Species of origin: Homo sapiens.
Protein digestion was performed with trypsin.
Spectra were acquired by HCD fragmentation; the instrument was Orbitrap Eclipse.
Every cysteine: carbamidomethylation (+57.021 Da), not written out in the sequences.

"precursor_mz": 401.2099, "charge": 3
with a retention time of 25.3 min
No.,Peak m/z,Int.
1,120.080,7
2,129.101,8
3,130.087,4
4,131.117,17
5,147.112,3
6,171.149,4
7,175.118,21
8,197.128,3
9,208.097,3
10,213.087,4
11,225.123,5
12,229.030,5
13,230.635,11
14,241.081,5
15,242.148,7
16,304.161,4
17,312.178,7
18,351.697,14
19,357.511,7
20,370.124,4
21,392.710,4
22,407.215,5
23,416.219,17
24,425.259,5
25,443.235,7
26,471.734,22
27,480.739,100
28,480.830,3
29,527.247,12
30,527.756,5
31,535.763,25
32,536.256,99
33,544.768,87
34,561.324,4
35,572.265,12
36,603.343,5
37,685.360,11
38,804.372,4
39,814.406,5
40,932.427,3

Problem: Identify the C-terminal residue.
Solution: Arginine (R)

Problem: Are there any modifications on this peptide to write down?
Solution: No.

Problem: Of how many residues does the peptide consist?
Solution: Residue count: 9.

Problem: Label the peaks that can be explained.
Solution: y1+ +R at 175.118, y2+ +E at 304.161, y3++ +R at 230.635, y5++ +LE at 351.697, y6++ +E at 416.219, y7++ +E at 480.739, y8++ +Q at 544.768, b2+ +LQ at 242.148, y3-NH3+ at 443.235, y5-NH3+ at 685.360, y6-NH3+ at 814.406, y6-H2O++ at 407.215, y7-H2O++ at 471.734, y8-H2O++ at 535.763, y8-NH3++ at 536.256, b2-NH3+ at 225.123

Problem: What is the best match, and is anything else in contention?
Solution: LQEELERER, probability 0.99